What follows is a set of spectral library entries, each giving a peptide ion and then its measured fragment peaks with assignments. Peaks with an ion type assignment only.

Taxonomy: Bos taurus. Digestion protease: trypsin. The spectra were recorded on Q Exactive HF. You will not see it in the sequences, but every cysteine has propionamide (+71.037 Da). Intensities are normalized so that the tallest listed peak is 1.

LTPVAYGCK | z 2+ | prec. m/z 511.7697
{72.08, 0.522} imm. V
{74.06, 0.150} imm. T
{84.08, 0.322} imm. K-NH3
{86.10, 1.000} imm. L/I
{129.10, 0.554} y(1)-H2O
{130.09, 0.167} y(1)-NH3
{136.08, 0.353} imm. Y
{147.11, 0.279} y(1)
{187.14, 0.298} a(2)
{197.13, 0.231} b(2)-H2O
{215.14, 0.217} b(2)
{268.16, 0.100} int(PVA)
{378.18, 0.102} y(3)
{404.70, 0.469} y(7) 2+
{502.76, 0.093} p-H2O 2+
{503.26, 0.123} p-NH3 2+
{612.28, 0.513} y(5)
{711.34, 0.176} y(6)
{808.39, 0.139} y(7)
Estimated confidence: 98%